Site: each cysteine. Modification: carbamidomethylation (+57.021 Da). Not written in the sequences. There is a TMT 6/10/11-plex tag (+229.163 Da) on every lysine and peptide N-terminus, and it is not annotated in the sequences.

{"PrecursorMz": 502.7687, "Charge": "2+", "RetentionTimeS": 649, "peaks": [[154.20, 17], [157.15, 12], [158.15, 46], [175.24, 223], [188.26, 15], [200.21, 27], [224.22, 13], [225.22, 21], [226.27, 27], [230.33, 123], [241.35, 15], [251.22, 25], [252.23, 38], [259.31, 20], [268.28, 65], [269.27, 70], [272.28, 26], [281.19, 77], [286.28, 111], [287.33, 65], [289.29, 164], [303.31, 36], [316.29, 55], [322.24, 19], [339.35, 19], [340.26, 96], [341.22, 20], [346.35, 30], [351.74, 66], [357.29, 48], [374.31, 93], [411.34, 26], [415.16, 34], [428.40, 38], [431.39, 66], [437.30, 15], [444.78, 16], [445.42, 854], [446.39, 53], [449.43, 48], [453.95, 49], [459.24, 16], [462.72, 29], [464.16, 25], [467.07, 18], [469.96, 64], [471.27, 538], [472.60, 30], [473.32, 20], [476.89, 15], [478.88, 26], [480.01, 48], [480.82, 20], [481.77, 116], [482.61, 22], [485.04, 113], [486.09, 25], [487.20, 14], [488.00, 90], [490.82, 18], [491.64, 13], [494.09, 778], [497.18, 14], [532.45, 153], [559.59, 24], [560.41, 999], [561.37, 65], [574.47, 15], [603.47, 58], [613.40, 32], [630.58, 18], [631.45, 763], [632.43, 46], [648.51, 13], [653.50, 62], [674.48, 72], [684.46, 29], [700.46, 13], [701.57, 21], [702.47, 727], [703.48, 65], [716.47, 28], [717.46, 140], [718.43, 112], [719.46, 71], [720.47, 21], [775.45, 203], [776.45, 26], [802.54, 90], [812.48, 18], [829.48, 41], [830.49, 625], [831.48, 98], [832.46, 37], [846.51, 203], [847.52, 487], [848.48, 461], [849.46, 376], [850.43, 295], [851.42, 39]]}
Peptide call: GSGEAAQR [firm]
Chemical formula: C37[13C]4H70N13[15N]O15
Calculated mass: 1003.5250 Da
Mass error: -2.1 ppm
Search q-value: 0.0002
Protein's organism: Homo sapiens
Observed mass: 1003.523 Da
Residues whose order the peaks leave open: none
Peak labels: 175.24 (y1) | 303.31 (y2) | 445.42 (y4) | 631.45 (y6) | 718.43 (y7) | 287.33 (b1) | 431.39 (b3) | 560.41 (b4) | 702.47 (b6) | 830.49 (b7) | 158.15 (y1-NH3) | 286.28 (y2-NH3) | 684.46 (b6-H2O) | 259.31 (a1) | 346.35 (a2) | 603.47 (a5) | 674.48 (a6) | 802.54 (a7) | 374.31 (y3 or b2) | 494.09 (precursor-H2O 2+) | 446.39 (y4 M+1) | 561.37 (b4 M+1) | 632.43 (y6 M+1) | 703.48 (b6 M+1) | 831.48 (b7 M+1)

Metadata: Origin (species): Homo sapiens. Digestion enzyme: trypsin. Acquisition details: instrument Orbitrap Fusion Lumos, fragmentation CID. The fragment scans are low resolution (about ±0.5 m/z).